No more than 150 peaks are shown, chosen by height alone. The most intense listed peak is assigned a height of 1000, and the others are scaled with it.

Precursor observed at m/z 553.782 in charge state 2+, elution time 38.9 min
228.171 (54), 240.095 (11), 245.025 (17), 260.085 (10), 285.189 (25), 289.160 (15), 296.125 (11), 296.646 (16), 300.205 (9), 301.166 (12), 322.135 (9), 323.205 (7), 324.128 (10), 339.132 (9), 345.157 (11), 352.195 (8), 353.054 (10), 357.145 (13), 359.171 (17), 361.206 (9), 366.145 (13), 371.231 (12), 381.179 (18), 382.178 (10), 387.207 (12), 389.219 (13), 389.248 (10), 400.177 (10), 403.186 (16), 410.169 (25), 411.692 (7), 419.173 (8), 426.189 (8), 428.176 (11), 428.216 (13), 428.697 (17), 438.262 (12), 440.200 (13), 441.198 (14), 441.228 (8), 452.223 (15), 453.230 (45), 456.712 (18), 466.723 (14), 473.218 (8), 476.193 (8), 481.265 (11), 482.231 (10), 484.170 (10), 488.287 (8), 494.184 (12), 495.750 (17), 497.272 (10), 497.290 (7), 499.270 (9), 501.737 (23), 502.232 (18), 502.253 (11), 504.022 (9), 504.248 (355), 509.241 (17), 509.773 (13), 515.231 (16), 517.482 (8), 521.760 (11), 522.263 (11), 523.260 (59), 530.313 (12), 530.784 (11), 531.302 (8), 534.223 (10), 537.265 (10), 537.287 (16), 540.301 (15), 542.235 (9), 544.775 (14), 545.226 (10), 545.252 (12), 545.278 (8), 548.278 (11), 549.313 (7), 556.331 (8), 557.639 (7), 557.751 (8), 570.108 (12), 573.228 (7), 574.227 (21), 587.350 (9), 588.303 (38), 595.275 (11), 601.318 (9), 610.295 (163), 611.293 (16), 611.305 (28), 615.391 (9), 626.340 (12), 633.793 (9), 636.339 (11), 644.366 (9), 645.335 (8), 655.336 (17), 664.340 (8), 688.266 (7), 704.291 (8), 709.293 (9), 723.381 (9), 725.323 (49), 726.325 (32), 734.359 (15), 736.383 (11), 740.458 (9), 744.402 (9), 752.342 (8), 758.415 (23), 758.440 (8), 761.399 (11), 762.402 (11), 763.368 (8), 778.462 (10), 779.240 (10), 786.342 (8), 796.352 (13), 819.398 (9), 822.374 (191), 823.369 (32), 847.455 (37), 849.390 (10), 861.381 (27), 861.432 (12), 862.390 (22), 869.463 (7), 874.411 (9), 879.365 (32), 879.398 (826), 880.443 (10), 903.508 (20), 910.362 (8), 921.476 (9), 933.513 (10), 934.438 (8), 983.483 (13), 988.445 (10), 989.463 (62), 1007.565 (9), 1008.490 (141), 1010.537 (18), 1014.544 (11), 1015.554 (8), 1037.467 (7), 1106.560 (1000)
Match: VKGPDSAYGGR (prob. 99%)
Theoretical neutral mass: 1105.5516 Da
Matched intensity: 64%
Observed mass: 1105.549 Da
Specificity: one end was not made by the enzyme
Order not shown by the fragments: none
Assigned peaks: 228.17 is b2 | 285.19 is b3 | 289.16 is y3 | 296.65 is y6-H2O++ | 411.69 is y8++ | 440.20 is y9++ | 452.22 is y4 | 466.72 is b10++ | 497.27 is b5 | 504.25 is y10++ | 523.26 is y5 | 544.78 is p-H2O++ | 545.28 is p-H2O++ 13C | 610.30 is y6 | 611.29 is y6 13C | 655.34 is b7 | 725.32 is y7 | 726.33 is y7 13C | 822.37 is y8 | 861.38 is y9-H2O | 862.39 is y9-H2O 13C | 879.40 is y9 | 989.46 is y10-H2O | 1106.56 is p

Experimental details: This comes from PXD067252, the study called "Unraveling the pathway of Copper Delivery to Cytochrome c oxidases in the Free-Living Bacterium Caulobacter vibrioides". The sample material stems from Caulobacter vibrioides NA1000. Sample details: strain: NA1000; material: whole cells. Digest: trypsin. Measurements were performed with timsTOF Pro as the instrument.